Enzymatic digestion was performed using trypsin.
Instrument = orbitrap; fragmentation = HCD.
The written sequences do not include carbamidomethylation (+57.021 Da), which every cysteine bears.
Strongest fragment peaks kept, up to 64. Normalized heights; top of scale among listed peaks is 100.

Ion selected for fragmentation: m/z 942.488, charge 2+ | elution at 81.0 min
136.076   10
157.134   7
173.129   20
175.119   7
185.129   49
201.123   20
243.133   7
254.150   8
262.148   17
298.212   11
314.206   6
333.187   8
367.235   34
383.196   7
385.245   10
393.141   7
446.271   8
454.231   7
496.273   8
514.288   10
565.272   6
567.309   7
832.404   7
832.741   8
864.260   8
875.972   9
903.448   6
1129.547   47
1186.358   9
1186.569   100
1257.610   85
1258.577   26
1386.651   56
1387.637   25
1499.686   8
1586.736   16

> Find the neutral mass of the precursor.
1882.961 Da, from (m/z − 1.00728) × 2.

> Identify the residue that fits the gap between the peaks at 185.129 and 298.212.
Peak-to-peak difference 113.083; matches leucine or isoleucine (L/I), residue mass 113.084.

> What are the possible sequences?
ALLSLEAGPEAQEELASR [firm, 99%]

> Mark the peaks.
y11 (1186.569) | y12 (1257.610) | y13 (1386.651) | b2 (185.129) | y10 (1129.547) | b4-H2O (367.235) | internal LS (201.123) | internal LS-CO (173.129) | y2 (262.148) | b3 (298.212) | b4 (385.245) | y3 (333.187) | y4 (446.271) | internal LE (243.133) | y1 (175.119) | a2 (157.134) | y7 (832.404) | y8 (903.448) | y10++ (565.272) | internal LLS (314.206)

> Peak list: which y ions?
y1, y2, y3, y4, y7, y8, y10, y11, y12 and y13.

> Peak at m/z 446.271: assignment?
Peak m/z 446.271 -> y4: the last 4 residues (LASR), charge 1+.